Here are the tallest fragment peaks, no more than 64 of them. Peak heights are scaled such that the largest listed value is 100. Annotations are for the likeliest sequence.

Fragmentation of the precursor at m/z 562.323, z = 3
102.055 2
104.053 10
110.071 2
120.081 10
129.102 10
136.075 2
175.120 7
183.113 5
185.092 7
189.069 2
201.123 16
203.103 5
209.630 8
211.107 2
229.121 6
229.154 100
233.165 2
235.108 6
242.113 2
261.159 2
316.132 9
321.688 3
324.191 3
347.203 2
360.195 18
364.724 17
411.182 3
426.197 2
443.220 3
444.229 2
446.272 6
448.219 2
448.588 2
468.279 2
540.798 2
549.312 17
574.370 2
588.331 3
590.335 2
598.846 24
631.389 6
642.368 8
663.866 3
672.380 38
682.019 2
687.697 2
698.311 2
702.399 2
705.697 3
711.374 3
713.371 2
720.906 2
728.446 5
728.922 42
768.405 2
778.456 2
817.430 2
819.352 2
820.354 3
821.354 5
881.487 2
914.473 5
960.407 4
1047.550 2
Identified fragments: {"y1 +R": 175.120, "y5": 642.368, "y5 2+": 321.688, "y9 2+": 549.312, "y10 2+ +V": 598.846, "y11 2+ +F": 672.380, "y11 3+": 448.588, "y12 2+ +L": 728.922, "y13 2+ +V": 778.456, "b2 +EV": 229.121, "y9-NH3 2+": 540.798, "y10-NH3 2+": 590.335, "y11-NH3 2+": 663.866, "b2-H2O": 211.107, "b3-H2O": 324.191, "a1": 102.055, "a2": 201.123, "imm(F)": 120.081}
Likeliest peptide: EVLFVGRLEPNQKR 99%
Modified residues: none
Chemical formula: C75H125N23O21
Calculated monoisotopic mass: 1683.9420 Da
Bond coverage: 7 of 13
Source protein: Glycosyl transferase group 1 (Amuc_2090, B2UPM1)
Protein positions: 214-227
Species: Akkermansia muciniphila
Observed mass: 1683.947 Da
Residues the ladder does not order: G6-E9, P10-K13
Probable second peptide in the scan: DFSYKFGDPGKVTAR, 3+, precursor 563.29. Ions: y3 347.203, y4 446.272, y5 574.370, y6 631.389, y7 728.446, b8 960.407

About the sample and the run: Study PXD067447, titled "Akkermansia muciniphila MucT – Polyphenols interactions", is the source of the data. The sample material stems from Akkermansia muciniphila ATCC BAA-835. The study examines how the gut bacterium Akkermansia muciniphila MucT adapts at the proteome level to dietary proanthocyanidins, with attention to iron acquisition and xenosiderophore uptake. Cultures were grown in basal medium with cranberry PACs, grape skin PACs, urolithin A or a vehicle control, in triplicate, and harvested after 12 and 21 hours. Recorded for this sample: strain: MucT (ATCC BAA-835); material: cells; medium: basal medium; treatment: vehicle control; time: 12 h. Proteins were subjected to digestion with trypsin. Peptides were fragmented with HCD and the spectra were recorded on Orbitrap Exploris 480.